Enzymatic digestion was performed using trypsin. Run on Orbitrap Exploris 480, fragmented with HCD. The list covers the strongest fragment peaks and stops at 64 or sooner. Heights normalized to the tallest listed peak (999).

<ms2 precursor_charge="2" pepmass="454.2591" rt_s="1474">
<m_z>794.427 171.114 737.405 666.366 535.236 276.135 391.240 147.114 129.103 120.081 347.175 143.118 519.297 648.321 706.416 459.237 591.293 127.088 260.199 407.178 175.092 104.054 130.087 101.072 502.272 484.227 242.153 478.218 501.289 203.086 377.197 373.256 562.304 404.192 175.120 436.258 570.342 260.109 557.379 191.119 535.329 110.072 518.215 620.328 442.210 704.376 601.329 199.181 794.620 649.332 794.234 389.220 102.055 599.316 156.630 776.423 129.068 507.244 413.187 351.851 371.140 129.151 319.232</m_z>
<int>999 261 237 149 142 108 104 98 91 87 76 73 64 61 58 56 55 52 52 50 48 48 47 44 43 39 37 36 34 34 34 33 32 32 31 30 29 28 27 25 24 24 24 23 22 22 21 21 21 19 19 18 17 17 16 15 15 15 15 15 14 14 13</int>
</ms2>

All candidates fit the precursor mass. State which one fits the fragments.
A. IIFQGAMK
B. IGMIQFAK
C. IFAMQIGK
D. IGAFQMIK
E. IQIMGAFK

The peptide is IGAFQMIK (D).

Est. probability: 99%
Peaks accounted for: 147.114 y_1, 260.199 y_2, 391.240 y_3, 519.297 y_4, 666.366 y_5, 737.405 y_6, 794.427 y_7, 171.114 b_2, 242.153 b_3, 389.220 b_4, 648.321 b_6, 129.103 y_1-H2O, 130.087 y_1-NH3, 501.289 y_4-H2O, 502.272 y_4-NH3, 143.118 a_2, 620.328 a_6, 129.068 internal GA, 260.109 internal QM, 276.135 internal FQ, 347.175 internal AFQ, 404.192 internal GAFQ, 407.178 internal FQM, 478.218 internal AFQM, 101.072 imm. Q, 104.054 imm. M, 120.081 imm. F